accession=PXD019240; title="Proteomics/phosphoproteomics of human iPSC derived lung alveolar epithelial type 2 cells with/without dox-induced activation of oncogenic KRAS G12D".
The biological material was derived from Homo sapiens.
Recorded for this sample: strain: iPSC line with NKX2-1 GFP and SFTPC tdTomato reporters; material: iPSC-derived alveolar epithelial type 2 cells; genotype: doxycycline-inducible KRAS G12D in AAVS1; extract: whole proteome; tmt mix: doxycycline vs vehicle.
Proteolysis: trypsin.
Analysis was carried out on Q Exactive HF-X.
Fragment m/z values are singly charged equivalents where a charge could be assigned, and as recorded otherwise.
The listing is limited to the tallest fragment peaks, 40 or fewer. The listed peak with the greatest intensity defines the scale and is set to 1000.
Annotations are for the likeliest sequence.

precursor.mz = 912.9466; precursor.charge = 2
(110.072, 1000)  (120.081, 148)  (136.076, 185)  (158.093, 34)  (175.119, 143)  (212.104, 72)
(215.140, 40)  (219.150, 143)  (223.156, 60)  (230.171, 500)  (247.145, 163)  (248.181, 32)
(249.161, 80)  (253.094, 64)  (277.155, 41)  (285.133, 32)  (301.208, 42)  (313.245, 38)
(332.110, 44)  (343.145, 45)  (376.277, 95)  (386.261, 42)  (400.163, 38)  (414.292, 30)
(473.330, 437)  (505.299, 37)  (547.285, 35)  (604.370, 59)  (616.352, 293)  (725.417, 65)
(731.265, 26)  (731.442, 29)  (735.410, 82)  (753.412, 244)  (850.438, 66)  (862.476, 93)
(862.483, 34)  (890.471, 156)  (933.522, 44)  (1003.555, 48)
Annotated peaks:
110.072 H immonium
230.171 intact tag
473.330 y2
247.145 b2
120.081 F immonium
219.150 a2
376.277 y1
735.410 y4
850.438 y5
253.094 int. HD
604.370 y3
332.110 int. TDD
215.140 int. IT
400.163 int. DFH
285.133 int. FH
Top candidate: VFITDDFHDMMPK(+229.16)
Assignment confidence: 0.99
Formula: C80[13C]4H126N17[15N]O23S2 | Calculated monoisotopic mass: 1823.8789 Da | Bond coverage: 6 of 12 | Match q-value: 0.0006 | Protein's organism: Homo sapiens | Order not fixed by the main ion series: V1-F2, I3-H8